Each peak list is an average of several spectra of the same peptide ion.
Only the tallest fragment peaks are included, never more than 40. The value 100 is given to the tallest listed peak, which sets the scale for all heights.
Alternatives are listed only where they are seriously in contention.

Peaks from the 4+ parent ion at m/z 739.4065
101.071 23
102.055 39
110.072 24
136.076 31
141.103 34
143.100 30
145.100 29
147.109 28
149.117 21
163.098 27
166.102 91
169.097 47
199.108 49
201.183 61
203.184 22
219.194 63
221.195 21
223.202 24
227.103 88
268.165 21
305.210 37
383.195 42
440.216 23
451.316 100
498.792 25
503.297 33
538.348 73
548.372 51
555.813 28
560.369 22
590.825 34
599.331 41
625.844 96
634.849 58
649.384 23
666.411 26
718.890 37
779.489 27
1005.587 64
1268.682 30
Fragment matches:
m/z 101.071: Q immonium
m/z 102.055: E immonium
m/z 110.072: H immonium
m/z 141.103: AP-28 internal
m/z 169.097: AP internal
m/z 199.108: EP-28 internal
m/z 227.103: EP internal
m/z 268.165: PAV internal
m/z 305.210: intact tag
m/z 383.195: PAVD internal
m/z 440.216: PAVDG internal
m/z 451.316: y1
m/z 498.792: b7^2
m/z 503.297: y6^2
m/z 538.348: y2
m/z 555.813: b8^2
m/z 560.369: b3
m/z 590.825: b9-17^2
m/z 599.331: b9^2
m/z 625.844: b10-18^2
m/z 634.849: b10^2
m/z 649.384: y3-17
m/z 666.411: y3
m/z 718.890: b12^2
m/z 779.489: y4
m/z 1005.587: y6
m/z 1268.682: b10
Possible peptides:
1. [iTRAQ8plex]-AIAHALDNSAPAVDGIEPELQSK[iTRAQ8plex] (almost certain)
Modifications: an iTRAQ 8-plex tag on the N-terminus and an iTRAQ 8-plex tag on K23
Calculated mass: 2953.5970 Da
Intensity explained: 70%
Protein: NADH-quinone oxidoreductase subunit G (nuoG, P33602)
Protein's organism: Escherichia coli
Order not shown by the fragments: A1-A3, H4-D7, P11-A12, V13-E17, P18-E19

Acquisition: The sample was prepared from Escherichia coli. Ion dissociation was performed by HCD.